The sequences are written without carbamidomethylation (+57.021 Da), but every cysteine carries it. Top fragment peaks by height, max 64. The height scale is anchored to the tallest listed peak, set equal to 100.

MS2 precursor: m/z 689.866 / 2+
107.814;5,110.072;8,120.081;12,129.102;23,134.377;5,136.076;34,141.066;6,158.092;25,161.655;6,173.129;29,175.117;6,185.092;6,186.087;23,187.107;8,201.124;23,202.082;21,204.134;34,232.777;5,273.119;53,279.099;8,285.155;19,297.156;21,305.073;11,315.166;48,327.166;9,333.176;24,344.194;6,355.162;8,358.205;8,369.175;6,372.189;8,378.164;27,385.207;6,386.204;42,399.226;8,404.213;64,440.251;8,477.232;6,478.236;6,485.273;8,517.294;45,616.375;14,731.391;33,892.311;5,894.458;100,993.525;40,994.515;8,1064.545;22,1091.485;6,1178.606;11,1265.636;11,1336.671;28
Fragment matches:
894.458,y8
404.213,y4
273.119,internal-SNA
315.166,b3
517.294,y5
386.204,b4
993.525,y9
204.134,y2
136.076,imm. Y
731.391,y7
173.129,a2
378.164,internal-VYD
158.092,internal-NA-CO
333.176,y3
201.124,b2
186.087,internal-NA
129.102,y1-H2O
297.156,b3-H2O
202.082,internal-SN
285.155,internal-NAV
1265.636,y12
1178.606,y11
187.107,y2-NH3
372.189,internal-SNAV
485.273,b5
399.226,internal-DVIA
279.099,internal-YD
477.232,internal-VYDV
369.175,b4-NH3
Sequence: ISNAVYDVIAEGK (confidence 99%)
PTMs: none
Formula: C61H99N15O21
Bond coverage: 10 of 12
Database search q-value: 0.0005
Neutral mass: 1377.717 Da
Stretches of unproven order: D7-V8, G12-K13

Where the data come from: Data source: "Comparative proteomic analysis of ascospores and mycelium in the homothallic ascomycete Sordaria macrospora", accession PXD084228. The sample was prepared from Sordaria macrospora. Conditions of this sample: genotype: wild type; medium: SWG medium. Digest: trypsin. Recorded with HCD fragmentation (instrument: Q Exactive HF).